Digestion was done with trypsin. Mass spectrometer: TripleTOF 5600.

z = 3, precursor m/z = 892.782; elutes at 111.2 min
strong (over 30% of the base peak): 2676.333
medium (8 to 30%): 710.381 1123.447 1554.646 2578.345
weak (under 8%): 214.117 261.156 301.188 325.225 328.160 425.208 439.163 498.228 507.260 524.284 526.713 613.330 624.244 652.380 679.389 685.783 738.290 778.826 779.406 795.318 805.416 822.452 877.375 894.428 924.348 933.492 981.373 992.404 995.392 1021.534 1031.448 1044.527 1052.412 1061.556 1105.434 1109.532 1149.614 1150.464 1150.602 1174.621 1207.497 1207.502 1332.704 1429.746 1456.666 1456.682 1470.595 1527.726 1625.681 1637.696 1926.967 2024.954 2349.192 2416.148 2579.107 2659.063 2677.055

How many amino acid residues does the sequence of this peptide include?
The peptide is 27 residues long.

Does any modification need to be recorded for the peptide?
Yes, it bears phosphorylation on T21.

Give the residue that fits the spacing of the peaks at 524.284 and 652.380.
The residue matching the gap of 128.096 is lysine (K), residue mass 128.095.

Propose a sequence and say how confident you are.
GGVNPVKPGTNQPGTLQGGGT[+79.9663]RYVGGK
Assignment confidence: 98%

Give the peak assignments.
214.117 b3; 261.156 y3; 328.160 b4; 425.208 b5; 507.260 b6-17; 524.284 b6; 652.380 b7; 679.389 y6; 779.406 y16-98^2; 933.492 y10-98; 1021.534 b11; 1031.448 y10; 1061.556 y11-98; 1149.614 b12; 1174.621 y12-98; 1332.704 y14-98; 1429.746 y15-98; 1527.726 y15; 1926.967 y20-98; 2024.954 y20; 2349.192 y23; 2416.148 b24; 2676.333 precursor

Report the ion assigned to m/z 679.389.
m/z 679.389 = y6; the last 6 residues (RYVGGK), charge 1+.